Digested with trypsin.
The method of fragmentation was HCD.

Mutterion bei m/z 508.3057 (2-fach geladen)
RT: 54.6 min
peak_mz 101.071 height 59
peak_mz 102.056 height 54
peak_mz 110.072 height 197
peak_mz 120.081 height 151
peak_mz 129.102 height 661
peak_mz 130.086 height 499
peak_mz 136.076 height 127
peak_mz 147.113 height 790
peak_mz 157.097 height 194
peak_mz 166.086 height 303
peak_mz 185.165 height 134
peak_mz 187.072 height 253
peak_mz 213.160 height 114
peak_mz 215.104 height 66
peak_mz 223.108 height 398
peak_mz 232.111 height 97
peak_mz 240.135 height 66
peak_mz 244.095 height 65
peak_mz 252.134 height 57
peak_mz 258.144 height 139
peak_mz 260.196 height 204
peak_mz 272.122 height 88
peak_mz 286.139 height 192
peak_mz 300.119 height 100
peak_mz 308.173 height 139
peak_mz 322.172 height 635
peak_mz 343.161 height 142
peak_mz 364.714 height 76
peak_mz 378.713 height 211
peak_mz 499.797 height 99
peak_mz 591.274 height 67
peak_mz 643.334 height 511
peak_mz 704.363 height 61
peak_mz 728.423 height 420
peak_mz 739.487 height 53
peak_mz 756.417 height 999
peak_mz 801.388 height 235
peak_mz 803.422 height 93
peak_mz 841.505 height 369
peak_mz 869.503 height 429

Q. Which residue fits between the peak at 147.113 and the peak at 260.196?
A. Gap of 113.083 observed, consistent with residue mass 113.084 for leucine or isoleucine (L/I).

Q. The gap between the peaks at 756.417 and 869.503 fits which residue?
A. The interval measures 113.086 and matches leucine or isoleucine (L/I), residue mass 113.084.

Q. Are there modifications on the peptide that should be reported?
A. Yes. Modification entry: carbamidomethylation on C1.

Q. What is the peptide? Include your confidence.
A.
* C[Carbamidomethyl]VRVQLIK [90%]

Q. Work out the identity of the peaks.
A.
m/z 147.11: y1 +K
m/z 260.20: y2 +I
m/z 258.14: b4++
m/z 643.33: b5 +Q
m/z 322.17: b5++
m/z 756.42: b6 +L
m/z 378.71: b6++
m/z 869.50: b7 +I
m/z 129.10: y1-H2O
m/z 130.09: y1-NH3
m/z 739.49: y6-NH3
m/z 232.11: a2
m/z 728.42: a6
m/z 841.51: a7
m/z 499.80: precursor-NH3++
m/z 101.07: immonium Q

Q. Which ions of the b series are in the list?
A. b4, b5, b6 and b7.

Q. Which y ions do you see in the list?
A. y1 and y2.

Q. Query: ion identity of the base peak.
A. m/z 756.417 corresponds to b6, i.e. the first 6 residues (CVRVQL), charge 1+.